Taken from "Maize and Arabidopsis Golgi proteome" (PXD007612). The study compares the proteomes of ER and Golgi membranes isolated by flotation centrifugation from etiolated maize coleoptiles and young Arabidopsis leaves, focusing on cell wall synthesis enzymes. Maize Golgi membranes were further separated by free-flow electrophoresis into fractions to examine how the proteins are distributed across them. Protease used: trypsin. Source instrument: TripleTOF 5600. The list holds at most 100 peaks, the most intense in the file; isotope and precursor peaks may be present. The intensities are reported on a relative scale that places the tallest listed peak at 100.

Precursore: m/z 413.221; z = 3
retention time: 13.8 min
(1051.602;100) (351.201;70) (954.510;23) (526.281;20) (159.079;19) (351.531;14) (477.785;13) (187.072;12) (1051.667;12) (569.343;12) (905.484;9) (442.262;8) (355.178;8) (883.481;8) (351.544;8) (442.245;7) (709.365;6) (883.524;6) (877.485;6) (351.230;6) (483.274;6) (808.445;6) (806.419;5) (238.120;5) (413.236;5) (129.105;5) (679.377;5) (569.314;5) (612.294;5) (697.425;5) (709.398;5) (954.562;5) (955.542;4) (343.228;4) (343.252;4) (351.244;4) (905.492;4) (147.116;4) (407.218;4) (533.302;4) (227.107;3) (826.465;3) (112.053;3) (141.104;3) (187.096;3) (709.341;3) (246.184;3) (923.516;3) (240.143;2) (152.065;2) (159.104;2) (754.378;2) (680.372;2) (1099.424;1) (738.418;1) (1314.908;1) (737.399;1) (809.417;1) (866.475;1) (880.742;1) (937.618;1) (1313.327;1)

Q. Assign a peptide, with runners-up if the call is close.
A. DAPAGEKPEPVK - confident, 99%

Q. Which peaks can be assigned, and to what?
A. y1-18 = 129.11; y1 = 147.12; a2 = 159.08; b2 = 187.07; int(PE) = 227.11; y2 = 246.18; y3 = 343.23; y10^3+ = 351.20; y10^3+ iso1 = 351.53; prec-18^3+ = 407.22; y8^2+ = 442.25; y9^2+ = 477.79; y10^2+ = 526.28; y5 = 569.34; y6-17 = 680.37; y6 = 697.43; y7-18 = 808.45; y7-17 = 809.42; y7 = 826.47; y8-17 = 866.48; y8 = 883.48; y9 = 954.51; y10 = 1051.60